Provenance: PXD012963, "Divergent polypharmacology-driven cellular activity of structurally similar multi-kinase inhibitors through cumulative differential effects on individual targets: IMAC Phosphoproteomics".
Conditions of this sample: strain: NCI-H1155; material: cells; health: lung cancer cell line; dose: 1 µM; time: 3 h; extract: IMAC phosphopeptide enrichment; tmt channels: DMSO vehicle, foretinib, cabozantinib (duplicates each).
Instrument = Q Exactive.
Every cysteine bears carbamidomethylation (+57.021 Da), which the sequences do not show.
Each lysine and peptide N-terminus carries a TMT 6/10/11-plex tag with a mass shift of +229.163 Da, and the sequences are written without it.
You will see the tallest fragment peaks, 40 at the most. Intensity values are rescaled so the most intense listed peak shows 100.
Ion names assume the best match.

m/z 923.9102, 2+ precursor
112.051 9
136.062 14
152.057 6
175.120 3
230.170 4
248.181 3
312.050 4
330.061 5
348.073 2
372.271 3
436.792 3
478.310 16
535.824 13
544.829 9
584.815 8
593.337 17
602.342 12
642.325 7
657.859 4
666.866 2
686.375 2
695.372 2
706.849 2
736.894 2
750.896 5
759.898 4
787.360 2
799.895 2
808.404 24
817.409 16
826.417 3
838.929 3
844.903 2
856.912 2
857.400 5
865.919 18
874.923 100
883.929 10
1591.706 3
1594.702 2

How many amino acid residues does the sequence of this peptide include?
11 residues long.

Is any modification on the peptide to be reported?
Yes, this peptide has phosphorylation on T4.

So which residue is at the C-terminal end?
Aspartate, i.e. D.

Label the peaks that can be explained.
874.923: precursor-H3PO4^2, 808.404: b10-H3PO4^2, 593.337: b6-H3PO4^2, 535.824: b5-H3PO4^2, 584.815: b5^2, 642.325: b6^2, 857.400: b10^2, 750.896: b9-H3PO4^2, 657.859: b7-H3PO4^2, 230.170: intact tag, 706.849: b7^2, 799.895: b9^2, 686.375: b8-H3PO4^2

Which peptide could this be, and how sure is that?
KRET[Phospho]DDEGEDD - confident, 99%

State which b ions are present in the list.
b5, b6, b7, b9 and b10.

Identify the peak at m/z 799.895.
Peak at m/z 799.895, assigned b9^2: the first 9 residues (KRETDDEGE), charge 2+.